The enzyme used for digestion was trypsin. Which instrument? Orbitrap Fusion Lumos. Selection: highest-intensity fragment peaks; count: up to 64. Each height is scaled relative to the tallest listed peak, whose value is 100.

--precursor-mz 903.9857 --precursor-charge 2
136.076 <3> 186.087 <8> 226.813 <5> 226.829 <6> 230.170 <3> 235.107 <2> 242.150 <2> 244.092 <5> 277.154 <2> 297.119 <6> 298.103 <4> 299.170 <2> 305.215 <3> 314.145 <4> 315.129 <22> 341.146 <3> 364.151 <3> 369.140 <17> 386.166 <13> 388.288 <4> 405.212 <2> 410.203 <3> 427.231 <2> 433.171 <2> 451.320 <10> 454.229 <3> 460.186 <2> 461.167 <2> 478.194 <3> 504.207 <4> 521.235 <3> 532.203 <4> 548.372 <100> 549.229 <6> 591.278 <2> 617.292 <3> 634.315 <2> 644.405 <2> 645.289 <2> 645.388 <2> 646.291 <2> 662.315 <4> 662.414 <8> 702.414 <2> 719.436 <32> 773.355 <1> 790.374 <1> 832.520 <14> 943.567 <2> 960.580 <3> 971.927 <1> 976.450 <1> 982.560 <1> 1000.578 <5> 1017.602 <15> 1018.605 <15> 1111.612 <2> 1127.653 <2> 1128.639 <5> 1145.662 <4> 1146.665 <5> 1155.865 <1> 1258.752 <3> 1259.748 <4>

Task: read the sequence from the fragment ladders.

The precursor m/z of 903.9857 at charge 2+ translates to a neutral mass of 1805.957 Da.

y series, C-terminal residue first, counted from water plus a proton (19.018):
y1 451.320: +432.302 = K(+304.21)
y2 548.372: +97.052 = P
y3 662.414: +114.042 = N
y4 719.436: +57.022 = G
y5 832.520: +113.084 = L/I
y6 960.580: +128.060 = Q
y7 1017.602: +57.022 = G
y8 1145.662: +128.060 = Q
y9 1258.752: +113.090 = L/I
Remaining mass between the last y ion and MH+: 548.21 = a gap that this step does not resolve

From the N-terminus, the b series, with one proton (1.007) as its origin:
b2 186.087: +185.080 = tentatively A + N, or G + Q, order unknown
b3 315.129: +129.042 = E
b4 386.166: +71.037 = A
b5 549.229: +163.063 = Y
b6 662.315: +113.086 = L/I
b7 790.374: +128.059 = Q

Reading, N- to C-terminus: {185.080}EAYLQGQLGNPK(tmtpro) (unresolved stretches are given as masses). Leu and Ile weigh the same, so both are written L.

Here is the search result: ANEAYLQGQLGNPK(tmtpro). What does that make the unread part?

185.080: AN, 185.080 by calculation
Whole peptide: calculated 1805.960 Da, measured 1805.957.

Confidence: 99%
Explained peaks:
136.076 imm(Y)
186.087 b2
235.107 int AY
242.150 int LQ
244.092 int NE
277.154 int YL
297.119 b3-H2O
298.103 b3-NH3
299.170 int LQG
305.215 intact tag
314.145 int QGQ
315.129 b3
364.151 int EAY
369.140 b4-NH3
386.166 b4
405.212 int YLQ
427.231 int LQGQ
451.320 y1
478.194 int NEAY
521.235 a5
532.203 b5-NH3
548.372 y2
549.229 b5
634.315 a6
644.405 y3-H2O
645.289 b6-NH3
645.388 y3-NH3
662.315 b6
662.414 y3
702.414 y4-NH3
719.436 y4
790.374 b7
832.520 y5
960.580 y6
1000.578 y7-NH3
1017.602 y7
1018.605 y7+i
1128.639 y8-NH3
1145.662 y8
1146.665 y8+i
1258.752 y9
1259.748 y9+i